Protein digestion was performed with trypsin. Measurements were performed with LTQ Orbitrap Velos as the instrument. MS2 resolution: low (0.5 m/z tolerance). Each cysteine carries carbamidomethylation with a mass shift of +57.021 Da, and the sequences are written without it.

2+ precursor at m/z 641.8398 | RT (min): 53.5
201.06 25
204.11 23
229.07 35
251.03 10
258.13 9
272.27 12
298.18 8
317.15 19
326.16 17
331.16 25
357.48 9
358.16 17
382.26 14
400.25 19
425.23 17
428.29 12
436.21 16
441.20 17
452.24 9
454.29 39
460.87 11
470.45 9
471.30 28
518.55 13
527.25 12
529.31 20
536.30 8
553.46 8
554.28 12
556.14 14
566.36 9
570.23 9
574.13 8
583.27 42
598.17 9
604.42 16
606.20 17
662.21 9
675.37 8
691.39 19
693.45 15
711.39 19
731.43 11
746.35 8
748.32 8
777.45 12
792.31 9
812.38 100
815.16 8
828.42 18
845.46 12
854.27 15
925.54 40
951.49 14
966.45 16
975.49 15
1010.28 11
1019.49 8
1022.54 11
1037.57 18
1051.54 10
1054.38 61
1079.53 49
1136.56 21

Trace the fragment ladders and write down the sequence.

At charge 2+, a precursor m/z of 641.8398 gives a neutral mass of 1281.665 Da.

The y ions, taken from the C-terminus, build up from water plus a proton (19.018):
y2 204.11: +185.09 = perhaps A + N, or G + K/Q (order unknown)
y3 317.15: +113.04 = L/I
y4 454.29: +137.14 = H
y5 583.27: +128.98 = E
y6 711.39: +128.12 = K/Q
y7 812.38: +100.99 = T
y8 925.54: +113.16 = L/I
y9 1054.38: +128.84 = E
End of the y ladder to MH+: 228.29 = perhaps D + L/I, or E + V, or M + P, or N + N (order unknown)

The b ladder begins at 1.007 (a proton) and is read from the N-terminus:
b2 229.07: +228.06 = perhaps D + L/I, or E + V, or M + P, or N + N (order unknown)
b3 358.16: +129.09 = E
b4 471.30: +113.14 = L/I
b 966.45: +495.15 = an open gap
b 1079.53: +113.08 = L/I
b 1136.56: +57.03 = G
MH+ - H2O - last b ion: 128.10 = K/Q

So far the sequence reads {228.06}ELT(K/Q)EHLG(K/Q), with masses in place of the unread parts. Each L may be isoleucine.

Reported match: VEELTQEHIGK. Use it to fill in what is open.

228.06 Da is VE, whose residues add up to 228.111.
Its calculated mass is 1281.656 Da, and the precursor gives 1281.665.

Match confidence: 0.99
Labelled peaks: 812.38: y7 | 1054.38: y9 | 1079.53: b9 | 583.27: y5 | 925.54: y8 | 454.29: y4 | 229.07: b2 | 471.30: b4 | 201.06: a2 | 204.11: y2 | 1136.56: b10 | 317.15: y3 | 711.39: y6 | 358.16: b3 | 436.21: y4-H2O | 966.45: b8 | 554.28: b5-H2O | 1051.54: a9